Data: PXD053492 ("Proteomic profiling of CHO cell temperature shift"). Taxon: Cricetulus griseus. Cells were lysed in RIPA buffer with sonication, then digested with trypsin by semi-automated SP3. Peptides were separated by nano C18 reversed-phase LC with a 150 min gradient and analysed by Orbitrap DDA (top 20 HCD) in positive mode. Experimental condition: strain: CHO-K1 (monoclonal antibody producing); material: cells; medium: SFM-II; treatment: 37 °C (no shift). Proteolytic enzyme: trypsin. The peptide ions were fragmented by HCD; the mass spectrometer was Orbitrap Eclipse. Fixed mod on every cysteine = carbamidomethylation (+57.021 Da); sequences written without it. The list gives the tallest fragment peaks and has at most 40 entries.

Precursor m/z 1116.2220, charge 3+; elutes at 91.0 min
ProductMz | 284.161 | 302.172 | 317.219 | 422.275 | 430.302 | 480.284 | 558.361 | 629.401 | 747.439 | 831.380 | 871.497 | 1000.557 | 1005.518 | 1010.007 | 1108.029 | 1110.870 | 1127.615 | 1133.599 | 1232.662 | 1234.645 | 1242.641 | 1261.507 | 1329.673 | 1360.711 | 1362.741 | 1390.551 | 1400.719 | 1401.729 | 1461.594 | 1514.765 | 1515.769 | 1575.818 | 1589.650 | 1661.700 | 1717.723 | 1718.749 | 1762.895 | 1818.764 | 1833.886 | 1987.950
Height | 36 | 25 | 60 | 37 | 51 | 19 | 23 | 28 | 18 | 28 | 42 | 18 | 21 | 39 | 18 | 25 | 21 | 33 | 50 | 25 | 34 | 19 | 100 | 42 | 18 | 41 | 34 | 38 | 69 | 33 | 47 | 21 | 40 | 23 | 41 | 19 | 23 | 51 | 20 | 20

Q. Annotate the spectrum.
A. [(317.22, "y3"), (430.30, "y4"), (558.36, "y5"), (629.40, "y6"), (871.50, "y8"), (1127.62, "y10"), (1242.64, "y11"), (1329.67, "y12"), (1400.72, "y13"), (1514.77, "y14"), (422.28, "b4"), (747.44, "b7"), (1133.60, "b10"), (1232.66, "b11"), (1360.71, "b12"), (1575.82, "b14"), (1401.73, "y13 13C"), (1515.77, "y14 13C")]

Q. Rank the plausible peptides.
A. KPPVPLDWAEVQSQGEANASDQQNQAQLGLK
Reliability: 99%